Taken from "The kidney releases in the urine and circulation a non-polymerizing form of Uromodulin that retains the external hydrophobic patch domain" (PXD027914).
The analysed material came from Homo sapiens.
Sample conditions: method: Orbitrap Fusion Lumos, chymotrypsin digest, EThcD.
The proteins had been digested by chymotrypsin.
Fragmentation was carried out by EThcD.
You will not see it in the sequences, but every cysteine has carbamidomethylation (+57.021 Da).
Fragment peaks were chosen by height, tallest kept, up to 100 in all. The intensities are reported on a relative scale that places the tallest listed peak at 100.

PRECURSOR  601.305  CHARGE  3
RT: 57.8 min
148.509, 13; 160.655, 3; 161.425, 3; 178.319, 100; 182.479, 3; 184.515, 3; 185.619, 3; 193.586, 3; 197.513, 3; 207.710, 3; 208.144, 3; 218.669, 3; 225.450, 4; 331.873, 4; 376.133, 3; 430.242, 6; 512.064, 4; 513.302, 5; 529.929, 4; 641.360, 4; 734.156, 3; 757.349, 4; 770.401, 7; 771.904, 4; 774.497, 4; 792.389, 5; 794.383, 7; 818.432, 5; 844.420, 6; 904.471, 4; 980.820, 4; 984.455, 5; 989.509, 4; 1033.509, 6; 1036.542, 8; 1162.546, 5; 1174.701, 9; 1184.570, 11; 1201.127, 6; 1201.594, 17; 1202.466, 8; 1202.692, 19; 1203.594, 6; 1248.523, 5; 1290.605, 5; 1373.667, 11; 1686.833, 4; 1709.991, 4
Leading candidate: TLPPSQEEMTKNQVSL
Estimated probability: 99%
Formula: C76H128N20O28S | Theoretical neutral mass: 1800.8928 Da | Intensity explained: 21% | Cleavages seen: 8 of 15 | From protein: Immunoglobulin heavy constant gamma 4 (IGHG4, P01861) | Position in protein: 230-245
Annotation: [(794.383, "y14++"), (529.929, "y14+++"), (430.242, "z4"), (904.471, "z8"), (1033.509, "z9"), (1162.546, "z10"), (1290.605, "z11"), (792.389, "b14++"), (513.302, "c5"), (641.360, "c6"), (770.401, "c7"), (1373.667, "c12"), (844.420, "c15++")]